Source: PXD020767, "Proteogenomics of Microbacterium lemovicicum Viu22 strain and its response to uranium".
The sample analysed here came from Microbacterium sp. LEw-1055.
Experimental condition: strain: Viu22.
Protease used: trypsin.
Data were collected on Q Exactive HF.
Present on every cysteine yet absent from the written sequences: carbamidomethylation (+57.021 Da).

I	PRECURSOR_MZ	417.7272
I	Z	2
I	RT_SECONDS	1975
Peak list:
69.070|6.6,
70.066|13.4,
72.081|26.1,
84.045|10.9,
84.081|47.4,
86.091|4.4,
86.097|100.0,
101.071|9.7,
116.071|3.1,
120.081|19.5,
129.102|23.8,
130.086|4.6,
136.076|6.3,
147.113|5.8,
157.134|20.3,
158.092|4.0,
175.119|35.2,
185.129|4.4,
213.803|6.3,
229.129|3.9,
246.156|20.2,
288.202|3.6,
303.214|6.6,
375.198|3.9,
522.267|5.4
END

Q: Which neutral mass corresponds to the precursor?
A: It comes to 833.440 Da, via (m/z − 1.00728) × 2.

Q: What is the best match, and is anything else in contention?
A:
1. IAQFEAR	98%

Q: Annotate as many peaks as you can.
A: 175.119 -> y1 | 246.156 -> y2 | 375.198 -> y3 | 522.267 -> y4 | 185.129 -> b2 | 158.092 -> y1-NH3 | 229.129 -> y2-NH3 | 157.134 -> a2 | 84.045 -> E-H2O immonium | 86.097 -> L/I immonium | 101.071 -> Q immonium | 120.081 -> F immonium

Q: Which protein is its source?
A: 3-isopropylmalate dehydratase small subunit (leuD, A0ACD4B1Q0, Microbacterium maritypicum), residues 180 to 186.

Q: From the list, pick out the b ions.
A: b2.

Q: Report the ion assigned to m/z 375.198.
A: m/z 375.198 is identified as y3, representing the last 3 residues (EAR), charge 1+.